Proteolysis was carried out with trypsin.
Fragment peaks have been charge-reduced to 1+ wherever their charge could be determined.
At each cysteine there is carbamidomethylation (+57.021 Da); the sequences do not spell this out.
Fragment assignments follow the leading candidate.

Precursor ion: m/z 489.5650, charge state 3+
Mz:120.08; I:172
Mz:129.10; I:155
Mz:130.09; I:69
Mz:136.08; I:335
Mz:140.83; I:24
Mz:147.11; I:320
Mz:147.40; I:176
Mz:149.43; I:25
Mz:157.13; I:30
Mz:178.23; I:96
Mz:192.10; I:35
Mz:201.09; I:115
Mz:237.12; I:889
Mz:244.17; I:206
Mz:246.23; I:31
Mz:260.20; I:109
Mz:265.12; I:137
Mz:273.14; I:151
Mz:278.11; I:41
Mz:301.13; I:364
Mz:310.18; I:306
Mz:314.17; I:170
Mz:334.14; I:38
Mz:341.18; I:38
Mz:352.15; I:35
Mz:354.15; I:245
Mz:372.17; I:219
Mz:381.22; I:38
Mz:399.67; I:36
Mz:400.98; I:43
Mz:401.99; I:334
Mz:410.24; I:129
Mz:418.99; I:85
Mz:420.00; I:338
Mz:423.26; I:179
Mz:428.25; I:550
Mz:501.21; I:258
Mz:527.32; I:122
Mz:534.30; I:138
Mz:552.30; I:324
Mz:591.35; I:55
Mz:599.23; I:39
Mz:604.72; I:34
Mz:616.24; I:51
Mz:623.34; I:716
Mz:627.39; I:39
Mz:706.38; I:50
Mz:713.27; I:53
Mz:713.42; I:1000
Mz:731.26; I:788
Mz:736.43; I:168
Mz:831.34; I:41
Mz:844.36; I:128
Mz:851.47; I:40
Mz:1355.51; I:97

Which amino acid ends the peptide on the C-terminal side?
Lysine (K).

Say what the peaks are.
731.26 b_6, 623.34 y_5, 301.13 b_2, 136.08 Y immonium, 552.30 y_4, 147.11 y_1, 310.18 y_2, 501.21 b_4, 354.15 b_3-H2O, 372.17 b_3, 423.26 y_3, 314.17 internal LAE, 736.43 y_6, 129.10 y_1-H2O, 273.14 a_2, 534.30 y_4-H2O, 844.36 b_7, 201.09 internal AE, 130.09 y_1-NH3, 616.24 b_5

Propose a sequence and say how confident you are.
HYAEN(+0.98)DLAELYK
Confidence: secure, 99%

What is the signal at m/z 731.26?
The peak at m/z 731.26 belongs to b_6, i.e. the first 6 residues (HYAEND), charge 1+.

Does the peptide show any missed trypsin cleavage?
There are none.

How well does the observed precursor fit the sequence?
That is an error of +0.4 ppm, since the calculated m/z is 489.5648.